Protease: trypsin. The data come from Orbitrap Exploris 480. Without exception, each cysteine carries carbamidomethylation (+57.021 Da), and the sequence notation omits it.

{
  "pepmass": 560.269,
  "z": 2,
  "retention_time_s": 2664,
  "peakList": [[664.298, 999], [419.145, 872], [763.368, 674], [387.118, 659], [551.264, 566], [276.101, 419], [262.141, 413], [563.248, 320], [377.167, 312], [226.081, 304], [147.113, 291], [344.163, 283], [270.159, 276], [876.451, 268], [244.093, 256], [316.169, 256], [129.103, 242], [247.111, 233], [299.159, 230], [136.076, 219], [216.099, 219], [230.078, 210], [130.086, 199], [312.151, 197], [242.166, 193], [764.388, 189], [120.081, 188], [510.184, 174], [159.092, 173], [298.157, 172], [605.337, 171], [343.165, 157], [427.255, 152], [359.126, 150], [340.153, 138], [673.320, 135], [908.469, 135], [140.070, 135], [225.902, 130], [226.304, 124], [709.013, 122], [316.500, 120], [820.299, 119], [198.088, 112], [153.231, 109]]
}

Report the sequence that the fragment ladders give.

The precursor is at m/z 560.269, its charge is 2+, and its neutral mass is 1118.523 Da.

Reading from the C-terminal end, the y series starts at water plus a proton (19.018):
y1 147.113: +128.095 = K
y2 262.141: +115.028 = D
y3 377.167: +115.026 = D
y4 563.248: +186.081 = W
y5 664.298: +101.050 = T
y6 763.368: +99.070 = V
y7 876.451: +113.083 = L/I
How far from the last y ion to MH+? 243.08 = maybe D + Q, or E + N; order not shown

Together the steps give [243.08]LVTWDDK, with each open stretch written as its mass. I and L are not distinguished.

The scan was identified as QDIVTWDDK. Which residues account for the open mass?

- QD: calculated 243.086, observed 243.08
Calculated mass 1118.524 Da; observed 1118.523 Da.

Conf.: 99%
Peaks accounted for:
y1-H2O 129.103
y1-NH3 130.086
y1 147.113
immonium W 159.092
a2 216.099
b2-H2O 226.081
b2 244.093
y2 262.141
b3-NH3 340.153
y3 377.167
p-H2O^2 551.264
y4 563.248
y5 664.298
y6 763.368
y7 876.451